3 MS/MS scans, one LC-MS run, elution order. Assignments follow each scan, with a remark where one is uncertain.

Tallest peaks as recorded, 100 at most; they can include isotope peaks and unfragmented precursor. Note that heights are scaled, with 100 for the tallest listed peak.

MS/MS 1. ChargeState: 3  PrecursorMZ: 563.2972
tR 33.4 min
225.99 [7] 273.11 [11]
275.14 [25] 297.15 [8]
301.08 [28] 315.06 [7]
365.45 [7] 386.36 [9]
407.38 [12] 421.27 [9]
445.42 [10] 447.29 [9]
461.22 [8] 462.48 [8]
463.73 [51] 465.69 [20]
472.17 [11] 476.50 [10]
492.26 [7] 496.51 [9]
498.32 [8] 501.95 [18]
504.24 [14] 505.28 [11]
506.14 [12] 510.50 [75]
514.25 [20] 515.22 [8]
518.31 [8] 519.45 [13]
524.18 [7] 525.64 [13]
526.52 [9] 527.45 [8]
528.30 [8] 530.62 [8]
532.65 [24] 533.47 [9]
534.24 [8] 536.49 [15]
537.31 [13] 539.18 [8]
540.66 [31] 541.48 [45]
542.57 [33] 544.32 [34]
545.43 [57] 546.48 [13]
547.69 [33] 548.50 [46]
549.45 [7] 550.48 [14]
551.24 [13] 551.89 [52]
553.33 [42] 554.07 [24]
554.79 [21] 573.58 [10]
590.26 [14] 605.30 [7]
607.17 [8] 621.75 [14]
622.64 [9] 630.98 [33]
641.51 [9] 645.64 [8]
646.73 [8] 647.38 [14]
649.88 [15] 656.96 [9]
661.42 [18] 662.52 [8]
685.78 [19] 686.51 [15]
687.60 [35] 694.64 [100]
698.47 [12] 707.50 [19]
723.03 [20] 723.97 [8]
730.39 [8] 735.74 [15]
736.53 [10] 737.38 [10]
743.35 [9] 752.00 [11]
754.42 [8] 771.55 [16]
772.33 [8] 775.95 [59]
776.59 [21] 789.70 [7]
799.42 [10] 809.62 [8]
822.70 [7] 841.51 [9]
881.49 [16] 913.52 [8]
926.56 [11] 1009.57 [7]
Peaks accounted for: no ion series assigned
Candidate peptides: none found
Neutral mass: 1686.870 Da

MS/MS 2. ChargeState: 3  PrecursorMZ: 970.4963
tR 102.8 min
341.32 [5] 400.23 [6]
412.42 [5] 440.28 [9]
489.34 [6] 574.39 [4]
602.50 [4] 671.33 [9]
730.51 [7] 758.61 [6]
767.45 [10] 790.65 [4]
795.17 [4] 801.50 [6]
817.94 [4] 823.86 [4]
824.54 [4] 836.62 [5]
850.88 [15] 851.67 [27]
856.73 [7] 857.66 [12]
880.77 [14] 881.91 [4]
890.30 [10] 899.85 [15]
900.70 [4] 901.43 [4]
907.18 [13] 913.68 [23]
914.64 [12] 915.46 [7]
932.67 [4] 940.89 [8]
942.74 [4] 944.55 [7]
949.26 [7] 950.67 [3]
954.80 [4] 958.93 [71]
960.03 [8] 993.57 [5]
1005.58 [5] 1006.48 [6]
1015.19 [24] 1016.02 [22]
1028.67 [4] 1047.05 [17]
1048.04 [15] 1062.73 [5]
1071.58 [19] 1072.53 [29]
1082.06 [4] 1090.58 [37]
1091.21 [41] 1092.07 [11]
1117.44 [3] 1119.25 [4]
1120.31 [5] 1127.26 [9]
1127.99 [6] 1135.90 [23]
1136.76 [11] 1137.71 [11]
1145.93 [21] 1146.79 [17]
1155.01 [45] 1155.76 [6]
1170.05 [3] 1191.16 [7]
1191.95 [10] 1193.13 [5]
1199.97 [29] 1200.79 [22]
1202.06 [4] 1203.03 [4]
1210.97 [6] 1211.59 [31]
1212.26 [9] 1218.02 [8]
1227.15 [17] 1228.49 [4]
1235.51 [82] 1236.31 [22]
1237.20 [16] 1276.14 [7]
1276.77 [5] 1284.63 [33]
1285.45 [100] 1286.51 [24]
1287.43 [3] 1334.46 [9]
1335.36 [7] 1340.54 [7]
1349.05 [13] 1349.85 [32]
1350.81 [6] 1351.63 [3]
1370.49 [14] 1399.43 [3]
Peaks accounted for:
m/z 341.32: b4
m/z 400.23: y3
m/z 440.28: b5
m/z 671.33: y6
m/z 767.45: b8
m/z 850.88: y14^2
m/z 890.30: y23^3
m/z 958.93: y16^2
m/z 993.57: b10
m/z 1028.67: y9
m/z 1127.26: y19-H2O^2
m/z 1135.90: y19^2
m/z 1199.97: y20^2
m/z 1235.51: y21^2
m/z 1285.45: y22^2
m/z 1370.49: y24^2
Candidate peptides:
1. AVAVVAQQLLSQ(deam)GEHYWEVEVGDKPR (confidence 0.85)
Modifications: deamidation on Q12 | Precursor error: -1.7 ppm | Share of listed intensity explained: 30% | Protein match: Tripartite motif-containing protein 72 (Trim72, Q1XH17) | Neutral mass: 2908.467 Da

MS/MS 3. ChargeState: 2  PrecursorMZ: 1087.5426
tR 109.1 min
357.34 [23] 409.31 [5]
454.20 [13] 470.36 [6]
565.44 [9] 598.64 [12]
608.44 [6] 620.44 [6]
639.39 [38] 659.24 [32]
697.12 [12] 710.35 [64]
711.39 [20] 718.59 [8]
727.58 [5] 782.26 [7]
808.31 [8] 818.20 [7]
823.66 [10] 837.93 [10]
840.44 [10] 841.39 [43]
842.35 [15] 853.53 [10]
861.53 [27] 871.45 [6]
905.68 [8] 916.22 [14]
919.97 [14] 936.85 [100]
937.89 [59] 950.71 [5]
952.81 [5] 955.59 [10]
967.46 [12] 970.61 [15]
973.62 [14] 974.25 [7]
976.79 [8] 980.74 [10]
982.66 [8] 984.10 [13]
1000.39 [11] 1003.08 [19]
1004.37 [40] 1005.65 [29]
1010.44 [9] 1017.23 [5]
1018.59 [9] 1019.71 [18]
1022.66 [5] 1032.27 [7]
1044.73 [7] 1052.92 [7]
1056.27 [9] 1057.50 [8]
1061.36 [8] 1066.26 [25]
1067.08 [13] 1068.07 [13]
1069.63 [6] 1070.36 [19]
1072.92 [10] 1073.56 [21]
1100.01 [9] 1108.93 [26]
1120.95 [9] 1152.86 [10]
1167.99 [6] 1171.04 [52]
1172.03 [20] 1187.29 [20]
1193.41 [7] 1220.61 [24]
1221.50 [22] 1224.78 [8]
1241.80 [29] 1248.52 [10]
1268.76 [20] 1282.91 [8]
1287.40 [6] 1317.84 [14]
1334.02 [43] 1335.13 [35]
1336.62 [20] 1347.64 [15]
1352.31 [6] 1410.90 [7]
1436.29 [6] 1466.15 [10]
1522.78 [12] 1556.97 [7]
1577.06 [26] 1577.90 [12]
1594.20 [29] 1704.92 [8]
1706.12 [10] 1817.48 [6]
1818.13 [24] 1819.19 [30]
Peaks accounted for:
m/z 357.34: y3
m/z 454.20: b4-NH3
m/z 470.36: y4
m/z 565.44: b5-NH3
m/z 598.64: y5
m/z 639.39: b6
m/z 710.35: b7
m/z 711.39: b7 iso1
m/z 841.39: b8
m/z 842.35: b8 iso1
m/z 936.85: y8
m/z 937.89: y8 iso1
m/z 950.71: y17^2
m/z 1004.37: b9
m/z 1073.56: b10-H2O
m/z 1152.86: y10-H2O
m/z 1171.04: y10
m/z 1172.03: y10 iso1
m/z 1220.61: b11-H2O
m/z 1221.50: b11-H2O iso1
m/z 1334.02: y11
m/z 1335.13: y11 iso1
m/z 1704.92: b15
m/z 1818.13: b16
m/z 1819.19: b16 iso1
Candidate peptides:
1. C(cam)NPVQ(-nh3)GAMYSFPQIQLPLK (confidence 0.45)
2. C(cam)N(-nh3)PVQGAMYSFPQIQLPLK (confidence 0.25)
The site of the modification is ambiguous.
Neutral mass: 2173.071 Da

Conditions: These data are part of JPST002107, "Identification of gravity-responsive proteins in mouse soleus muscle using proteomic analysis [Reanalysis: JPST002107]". The sample was obtained from Mus musculus. Proteomic study of mouse soleus muscle under altered gravity (spaceflight, hypergravity and hindlimb unloading) to find gravity-responsive proteins linked to muscle and bone loss. Muscles from male C57BL/6J mice were analysed against matched controls, and soluble and insoluble protein fractions appear to have been measured separately. Conditions of this sample: strain: C57BL/6J; material: soleus muscle; treatment: hypergravity. Cleavage enzyme: trypsin. The instrument used was LTQ Orbitrap Elite. Low-resolution MS/MS; allow 0.5 m/z on fragment masses.